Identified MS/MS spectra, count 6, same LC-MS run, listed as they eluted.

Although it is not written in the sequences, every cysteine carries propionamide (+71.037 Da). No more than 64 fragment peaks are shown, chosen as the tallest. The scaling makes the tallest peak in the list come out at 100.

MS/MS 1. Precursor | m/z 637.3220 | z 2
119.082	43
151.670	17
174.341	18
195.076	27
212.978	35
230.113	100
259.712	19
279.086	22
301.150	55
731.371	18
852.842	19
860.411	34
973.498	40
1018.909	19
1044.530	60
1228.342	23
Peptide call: TQALEQAQQEK - fairly confident, 90%
Ion assignments: b2 = 230.113 | b3 = 301.150 | y6 = 731.371 | y7 = 860.411 | y8 = 973.498 | y9 = 1044.530

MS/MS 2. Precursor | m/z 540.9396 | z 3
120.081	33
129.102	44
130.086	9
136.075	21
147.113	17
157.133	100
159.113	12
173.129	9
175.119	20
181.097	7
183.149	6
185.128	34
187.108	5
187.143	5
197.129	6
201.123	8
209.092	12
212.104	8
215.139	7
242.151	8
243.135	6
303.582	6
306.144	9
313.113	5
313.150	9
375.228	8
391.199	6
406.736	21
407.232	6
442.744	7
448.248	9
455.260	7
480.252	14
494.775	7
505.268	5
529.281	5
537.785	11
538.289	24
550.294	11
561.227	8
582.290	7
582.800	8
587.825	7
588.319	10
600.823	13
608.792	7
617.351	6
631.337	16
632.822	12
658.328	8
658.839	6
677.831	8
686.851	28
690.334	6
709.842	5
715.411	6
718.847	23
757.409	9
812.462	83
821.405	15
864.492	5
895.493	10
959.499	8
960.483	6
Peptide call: ALGDTGFM(+15.99)PPDKISR - confident, 99%
Ion assignments: imm(F) = 120.081 | a2 = 157.133 | int(IS-CO) = 173.129 | y1 = 175.119 | b2 = 185.128 | int(IS) = 201.123 | b3 = 242.151 | int(TGF) = 306.144 | y7^2 = 406.736 | y8^2 = 480.252 | y11-CH4SO^2 = 600.823 | y11^2 = 632.822 | y13-CH4SO^2 = 686.851 | y12^2 = 690.334 | y13-H2O^2 = 709.842 | y6 = 715.411 | y13^2 = 718.847 | y7 = 812.462 | y8 = 959.499

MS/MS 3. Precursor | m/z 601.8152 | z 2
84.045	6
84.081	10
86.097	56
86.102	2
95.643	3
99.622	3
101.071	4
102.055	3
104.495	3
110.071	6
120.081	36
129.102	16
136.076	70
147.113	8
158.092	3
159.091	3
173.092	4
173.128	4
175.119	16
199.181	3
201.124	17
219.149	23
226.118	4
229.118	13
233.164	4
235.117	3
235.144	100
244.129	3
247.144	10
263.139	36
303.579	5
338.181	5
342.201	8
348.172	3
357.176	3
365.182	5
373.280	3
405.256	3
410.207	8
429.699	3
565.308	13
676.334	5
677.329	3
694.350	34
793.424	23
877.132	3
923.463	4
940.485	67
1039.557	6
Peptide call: YVFVENLYR - confident, 99%
Ion assignments: imm(E-H2O) = 84.045 | imm(L/I) = 86.097 | imm(E) = 102.055 | imm(F) = 120.081 | imm(Y) = 136.076 | y1-NH3 = 158.092 | y1 = 175.119 | int(VE-CO) = 201.124 | int(VF-CO) = 219.149 | int(VE) = 229.118 | a2 = 235.144 | int(VF) = 247.144 | b2 = 263.139 | y2 = 338.181 | int(ENL) = 357.176 | b3 = 410.207 | y4 = 565.308 | y5-H2O = 676.334 | y5-NH3 = 677.329 | y5 = 694.350 | y6 = 793.424 | y7-NH3 = 923.463 | y7 = 940.485 | y8 = 1039.557

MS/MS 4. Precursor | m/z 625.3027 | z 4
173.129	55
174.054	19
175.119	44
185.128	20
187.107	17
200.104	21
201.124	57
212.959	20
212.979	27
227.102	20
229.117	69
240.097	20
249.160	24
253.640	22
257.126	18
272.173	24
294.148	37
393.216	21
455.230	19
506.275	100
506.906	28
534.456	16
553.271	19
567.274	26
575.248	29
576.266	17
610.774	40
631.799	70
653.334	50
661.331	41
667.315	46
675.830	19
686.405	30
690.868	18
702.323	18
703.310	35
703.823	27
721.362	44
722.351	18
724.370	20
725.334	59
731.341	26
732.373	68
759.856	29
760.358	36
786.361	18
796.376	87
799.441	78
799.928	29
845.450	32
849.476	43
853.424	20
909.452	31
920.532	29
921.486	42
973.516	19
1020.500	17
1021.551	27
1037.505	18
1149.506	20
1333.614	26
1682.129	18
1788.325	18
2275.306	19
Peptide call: LPEFGHFASFEAQGALANM(+15.99)AVM(+15.99)K - fairly confident, 90%
Ion assignments: int(AQG) = 257.126 | y2 = 294.148 | y3 = 393.216 | y8^2 = 455.230 | b10^2 = 567.274 | b11^2 = 631.799 | y6-CH4SO = 661.331 | b12^2 = 667.315 | b13-H2O^2 = 722.351 | y6 = 725.334 | b13^2 = 731.341 | y7-CH4SO = 732.373 | b14^2 = 759.856 | b14^2 iso1 = 760.358 | b15-H2O^2 = 786.361 | y7 = 796.376 | y8-CH4SO = 845.450 | y8 = 909.452 | y10-CH4SO = 973.516 | y10-NH3 = 1020.500 | y10 = 1037.505 | b12 = 1333.614

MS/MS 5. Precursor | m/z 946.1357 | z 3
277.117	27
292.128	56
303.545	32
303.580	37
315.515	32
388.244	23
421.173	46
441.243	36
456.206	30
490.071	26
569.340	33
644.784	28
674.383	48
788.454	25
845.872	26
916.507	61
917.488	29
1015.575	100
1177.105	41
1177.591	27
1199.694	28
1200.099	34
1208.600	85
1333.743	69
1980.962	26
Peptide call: SGFEPASLKEEM(+15.99)GEEAIVELVENGKK - fairly confident, 90%
Ion assignments: int(FE) = 277.117 | b3 = 292.128 | b4 = 421.173 | y6 = 674.383 | b16-H2O^2 = 845.872 | y8 = 916.507 | y9 = 1015.575 | y11 = 1199.694 | y22-NH3^2 = 1200.099 | y22^2 = 1208.600

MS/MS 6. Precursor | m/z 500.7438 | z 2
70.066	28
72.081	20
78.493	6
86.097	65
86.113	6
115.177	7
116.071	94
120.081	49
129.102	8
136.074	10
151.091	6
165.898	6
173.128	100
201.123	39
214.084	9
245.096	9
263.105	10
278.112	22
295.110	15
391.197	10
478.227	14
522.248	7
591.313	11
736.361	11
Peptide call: TVYNIFM(+15.99)P - confident, 99%
Ion assignments: imm(P) = 70.066 | imm(V) = 72.081 | imm(L/I) = 86.097 | y1 = 116.071 | imm(F) = 120.081 | imm(Y) = 136.074 | a2 = 173.128 | b2 = 201.123 | y2-H2O = 245.096 | y2 = 263.105 | int(YN) = 278.112 | int(FM(+15.99)) = 295.110 | int(YNI) = 391.197 | b4 = 478.227 | b5 = 591.313 | y6-CH4SO = 736.361

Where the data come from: The sample was prepared from Bos taurus. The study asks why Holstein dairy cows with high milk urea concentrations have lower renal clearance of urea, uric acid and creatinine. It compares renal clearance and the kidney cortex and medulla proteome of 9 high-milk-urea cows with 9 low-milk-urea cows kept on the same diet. Recorded for this sample: strain: German Holstein; material: kidney cortex and medulla; medium: total mixed ration, 15% crude protein. enzyme=trypsin. Acquisition instrument: Q Exactive HF.